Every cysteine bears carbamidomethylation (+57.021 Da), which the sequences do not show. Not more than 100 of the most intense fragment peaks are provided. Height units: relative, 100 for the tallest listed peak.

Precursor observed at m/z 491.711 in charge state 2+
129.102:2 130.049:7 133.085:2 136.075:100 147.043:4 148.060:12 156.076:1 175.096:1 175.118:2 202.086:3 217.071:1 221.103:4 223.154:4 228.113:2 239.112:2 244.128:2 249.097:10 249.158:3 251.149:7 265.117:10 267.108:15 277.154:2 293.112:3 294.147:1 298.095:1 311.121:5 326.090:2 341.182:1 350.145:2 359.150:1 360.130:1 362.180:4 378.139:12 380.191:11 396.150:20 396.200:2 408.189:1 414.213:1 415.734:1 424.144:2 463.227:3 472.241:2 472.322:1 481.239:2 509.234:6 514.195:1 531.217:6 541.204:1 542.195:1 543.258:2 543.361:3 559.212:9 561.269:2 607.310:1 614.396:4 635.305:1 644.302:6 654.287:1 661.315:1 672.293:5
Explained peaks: 136.075 (imm. Y), 396.150 (int(EEH)), 267.108 (int(EH)), 378.139 (int(EEH-H2O)), 148.060 (y1+), 380.191 (int(EHL)), 249.097 (int(EH-H2O)), 265.117 (a2+), 559.212 (b4+), 130.049 (y1-H2O+), 251.149 (int(HL)), 509.234 (int(EEHL)), 644.302 (a5+), 531.217 (a4+), 311.121 (y2+), 672.293 (b5+), 362.180 (int(EHL-H2O)), 223.154 (int(HL-CO)), 249.158 (int(LY-CO)), 293.112 (b2+), 561.269 (y4+), 277.154 (int(LY)), 239.112 (int(EH-CO)), 543.258 (y4-H2O+), 654.287 (b5-H2O+), 541.204 (b4-H2O+), 414.213 (int(HLY))
Suggested sequence: YEEHLYE, 95%
Calculated monoisotopic mass: 981.4080 Da; Intensity explained: 81%; Bond coverage: 5 of 6; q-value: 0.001; Residues the ladder does not order: Y1-E2

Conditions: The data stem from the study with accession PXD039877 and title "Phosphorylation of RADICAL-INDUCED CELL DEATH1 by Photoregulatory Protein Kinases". The biological material was derived from Arabidopsis thaliana. The study asks which kinases phosphorylate the plant transcriptional co-regulator RCD1 and where. Recombinant GST-RCD1 was phosphorylated in vitro by each of four photoregulatory protein kinases (PPK1-4) or left without kinase, and phosphopeptides were mapped by LC-MS/MS; an in vivo immunoprecipitate of RCD1 from Arabidopsis was also analysed. Recorded for this sample: material: recombinant GST-RCD1 protein; treatment: in vitro kinase assay with GST-PPK3; extract: TiO2 phosphopeptide enrichment. Enzyme used for proteolysis: trypsin. How were the spectra acquired? On Q Exactive HF, using HCD.